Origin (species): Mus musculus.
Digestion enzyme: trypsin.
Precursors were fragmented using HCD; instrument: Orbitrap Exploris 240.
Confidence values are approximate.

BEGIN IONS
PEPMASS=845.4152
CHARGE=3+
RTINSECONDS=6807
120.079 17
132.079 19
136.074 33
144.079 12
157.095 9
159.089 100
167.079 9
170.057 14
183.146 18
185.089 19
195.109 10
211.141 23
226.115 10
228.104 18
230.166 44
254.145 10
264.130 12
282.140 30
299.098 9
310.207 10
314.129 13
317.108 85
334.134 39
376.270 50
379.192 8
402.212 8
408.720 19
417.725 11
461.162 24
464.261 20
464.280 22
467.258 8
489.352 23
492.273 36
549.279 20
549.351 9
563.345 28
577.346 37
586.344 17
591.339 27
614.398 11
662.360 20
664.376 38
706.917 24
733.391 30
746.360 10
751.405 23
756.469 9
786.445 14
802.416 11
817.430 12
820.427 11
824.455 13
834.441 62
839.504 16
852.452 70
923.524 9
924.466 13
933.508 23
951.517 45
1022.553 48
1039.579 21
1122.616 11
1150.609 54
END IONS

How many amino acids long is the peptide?
21 residues in total.

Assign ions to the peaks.
y2 +WE	334.13
y8	924.47
b2 +[+229.1629]-SF	464.26
b3 +I	577.35
b4 +S	664.38
b5 +S	751.41
b6 +T	852.45
b7 +V	951.52
b8 +A	1022.55
b9 +Q	1150.61
b5-H2O	733.39
b6-H2O	834.44
b7-H2O	933.51
a3	549.35
a6	824.46
a7	923.52
a9	1122.62
int. PPS-H2O	264.13
int. PPS	282.14
int. PLV	310.21
int. PSE	314.13
int. PPSP	379.19
int. PSEM[+15.9949]	461.16
int. PPSPL	492.27
int. PPSPLV	591.34
imm. F	120.08
imm. W	159.09
tag ion	230.17

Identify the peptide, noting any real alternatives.
[+229.1629]-SFISSTVAQPSEM[+15.9949]PPSPLVWE [0.99]

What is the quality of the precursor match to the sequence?
The m/z calculates to 845.4277, so the error is -14.8 ppm.